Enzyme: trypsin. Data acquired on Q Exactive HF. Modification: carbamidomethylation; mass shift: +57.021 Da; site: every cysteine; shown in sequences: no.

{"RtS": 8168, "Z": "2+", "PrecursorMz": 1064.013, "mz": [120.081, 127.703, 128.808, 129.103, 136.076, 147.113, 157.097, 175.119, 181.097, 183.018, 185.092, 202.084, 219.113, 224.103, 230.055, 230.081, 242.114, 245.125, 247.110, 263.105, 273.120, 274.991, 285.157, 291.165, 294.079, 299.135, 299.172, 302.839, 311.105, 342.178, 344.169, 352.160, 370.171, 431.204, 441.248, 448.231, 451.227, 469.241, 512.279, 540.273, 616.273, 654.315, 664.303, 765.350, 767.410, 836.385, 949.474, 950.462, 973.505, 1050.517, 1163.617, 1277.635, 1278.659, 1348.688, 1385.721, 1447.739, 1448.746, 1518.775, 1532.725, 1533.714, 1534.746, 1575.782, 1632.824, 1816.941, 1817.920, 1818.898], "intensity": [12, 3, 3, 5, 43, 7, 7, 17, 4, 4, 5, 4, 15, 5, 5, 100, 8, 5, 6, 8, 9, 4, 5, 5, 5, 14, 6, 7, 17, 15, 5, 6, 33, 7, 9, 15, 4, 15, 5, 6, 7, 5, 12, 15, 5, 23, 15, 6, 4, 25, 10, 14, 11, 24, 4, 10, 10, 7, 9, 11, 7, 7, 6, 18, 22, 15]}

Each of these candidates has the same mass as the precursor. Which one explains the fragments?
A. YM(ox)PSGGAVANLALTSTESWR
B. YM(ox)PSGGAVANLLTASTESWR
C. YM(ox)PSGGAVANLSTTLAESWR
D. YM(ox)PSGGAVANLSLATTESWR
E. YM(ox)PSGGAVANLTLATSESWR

Candidate E.

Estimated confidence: confident, 99%
Assignments: {"y_1": 175.12, "y_3": 448.23, "y_5": 664.30, "y_6": 765.35, "y_7": 836.39, "y_8": 949.47, "y_9": 1050.52, "y_10": 1163.62, "y_11": 1277.64, "y_12": 1348.69, "y_13": 1447.74, "y_14": 1518.78, "y_15": 1575.78, "y_16": 1632.82, "y_18": 1816.94, "b_2": 311.11, "y_2-NH3": 344.17, "y_3-NH3": 431.20, "b_7-CH4SO": 616.27, "b_16-H2O": 1532.73, "b_16-NH3": 1533.71, "PS-CO internal": 157.10, "PS internal": 185.09, "SGG internal": 202.08, "PSG-H2O internal": 224.10, "PSG internal": 242.11, "SGGA internal": 273.12, "VAN internal": 285.16, "PSGG internal": 299.14, "ANL internal": 299.17, "PSGGA internal": 370.17, "PSGGAV internal": 469.24, "imm(Y)": 136.08, "y_13 M+1": 1448.75}